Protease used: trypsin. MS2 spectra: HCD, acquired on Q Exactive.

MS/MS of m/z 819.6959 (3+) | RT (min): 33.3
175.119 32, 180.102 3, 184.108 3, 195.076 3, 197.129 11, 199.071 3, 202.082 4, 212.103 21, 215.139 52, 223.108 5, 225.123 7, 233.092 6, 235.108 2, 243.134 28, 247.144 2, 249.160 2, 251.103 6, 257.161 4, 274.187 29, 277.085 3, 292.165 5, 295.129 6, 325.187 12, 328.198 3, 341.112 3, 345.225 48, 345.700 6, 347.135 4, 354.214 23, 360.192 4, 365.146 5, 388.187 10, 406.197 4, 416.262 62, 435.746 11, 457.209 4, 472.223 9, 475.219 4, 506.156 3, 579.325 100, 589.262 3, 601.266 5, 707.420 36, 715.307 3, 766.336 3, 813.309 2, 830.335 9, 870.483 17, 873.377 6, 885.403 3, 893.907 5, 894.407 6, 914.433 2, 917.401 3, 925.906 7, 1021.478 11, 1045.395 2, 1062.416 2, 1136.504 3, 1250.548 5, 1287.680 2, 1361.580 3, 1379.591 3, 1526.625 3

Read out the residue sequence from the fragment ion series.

At charge 3+, a precursor m/z of 819.6959 gives a neutral mass of 2456.066 Da.

The y-ion series, read from the C-terminus, with a start of 19.018 (water plus a proton):
y1 175.119: +156.101 = R
y2 274.187: +99.068 = V
y3 345.225: +71.038 = A
y4 416.262: +71.037 = A
y5 579.325: +163.063 = Y
y6 707.420: +128.095 = K
y7 870.483: +163.063 = Y
y8 1021.478: +150.995 = C(+47.98)
y9 1136.504: +115.026 = D
y10 1250.548: +114.044 = N
y11 1379.591: +129.043 = E
y12 1526.625: +147.034 = M(+15.99)
Delta mass, final y ion to intact peptide (MH+): 930.45 = unidentified residues

b ladder as read from the N-terminus, with a proton (1.007) as the base:
b2 243.134: +242.127 = a gap, perhaps E + L/I, or K + N
b3 406.197: +163.063 = Y

The complement of y 1526.625 lies 525.26 from b 406.197: unidentified residues

So far the sequence reads [gap 242.127]Y[gap 525.26]M(ox)ENDC(triox)YKYAAVR, with masses in place of the unread parts.

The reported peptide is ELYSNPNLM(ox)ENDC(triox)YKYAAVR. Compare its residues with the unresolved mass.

- EL: calculated 242.127, observed 242.127
- SNPNL: calculated 525.255, observed 525.26
Total: 2456.062 Da calculated, 2456.066 Da from the precursor.

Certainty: 0.90
Peak identities: 175.119 -> y1 | 184.108 -> NP-28 internal | 202.082 -> SN internal | 212.103 -> NP internal | 215.139 -> a2 | 223.108 -> YS-28 internal | 225.123 -> b2-18 | 233.092 -> YS-18 internal | 235.108 -> YA internal | 243.134 -> b2 | 251.103 -> YS internal | 257.161 -> y2-17 | 274.187 -> y2 | 277.085 -> M(ox)E internal | 292.165 -> YK internal | 325.187 -> PNL internal | 328.198 -> y3-17 | 345.225 -> y3 | 345.700 -> y6-17^2 | 347.135 -> YSN-18 internal | 354.214 -> y6^2 | 365.146 -> YSN internal | 388.187 -> b3-18 | 406.197 -> b3 | 416.262 -> y4 | 435.746 -> y7^2 | 472.223 -> PNLM(ox) internal | 475.219 -> b4-18 | 506.156 -> M(ox)END internal | 579.325 -> y5 | 589.262 -> b5-18 | 601.266 -> PNLM(ox)E internal | 707.420 -> y6 | 715.307 -> PNLM(ox)EN internal | 870.483 -> y7 | 893.907 -> y15-64^2 | 894.407 -> y15-64^2 13C | 914.433 -> b8-17 | 917.401 -> y15-17^2 | 925.906 -> y15^2 | 1021.478 -> y8 | 1136.504 -> y9 | 1250.548 -> y10 | 1361.580 -> y11-18 | 1379.591 -> y11 | 1526.625 -> y12